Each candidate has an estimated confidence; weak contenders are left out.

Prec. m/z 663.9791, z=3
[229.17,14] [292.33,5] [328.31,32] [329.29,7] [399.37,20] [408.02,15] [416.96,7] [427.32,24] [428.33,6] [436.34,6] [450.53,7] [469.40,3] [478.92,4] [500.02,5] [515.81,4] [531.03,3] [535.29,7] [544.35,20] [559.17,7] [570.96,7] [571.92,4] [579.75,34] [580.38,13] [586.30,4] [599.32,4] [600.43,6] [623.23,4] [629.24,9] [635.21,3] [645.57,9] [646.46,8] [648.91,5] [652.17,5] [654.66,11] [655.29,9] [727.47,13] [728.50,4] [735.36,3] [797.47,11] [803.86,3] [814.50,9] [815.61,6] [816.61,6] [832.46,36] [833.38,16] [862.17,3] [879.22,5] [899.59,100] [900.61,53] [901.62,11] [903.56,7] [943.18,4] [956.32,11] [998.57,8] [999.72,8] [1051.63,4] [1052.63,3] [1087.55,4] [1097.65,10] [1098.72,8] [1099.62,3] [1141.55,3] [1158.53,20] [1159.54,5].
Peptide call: ELDEINNQMAPPLQYQS, probability 0.90
Modified residues: none; Mass error: +0.3 ppm; Explained intensity: 28%; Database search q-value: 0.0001; Residues the ladder does not order: E1-I5, N6-Q8, P12-Q14, Y15-Q16
Fragment annotation: b8++ (478.92) | b9++ (544.35) | b10++ (579.75) | b5+ (600.43) | y6+ (735.36) | b14++ (797.47) | y7-H2O+ (814.50) | y7-H2O+ 13C (815.61) | y7+ (832.46) | y7+ 13C (833.38) | y8+ (903.56) | b16++ (943.18) | b8+ (956.32) | b9+ (1087.55) | b10+ (1158.53) | b10+ 13C (1159.54)

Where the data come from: Species in the dataset: Bathymodiolus thermophilus and Bathymodiolus azoricus. Conditions of this sample: material: gill tissue. The peptides come from proteins digested with trypsin. Fragment tolerance: 0.5 m/z.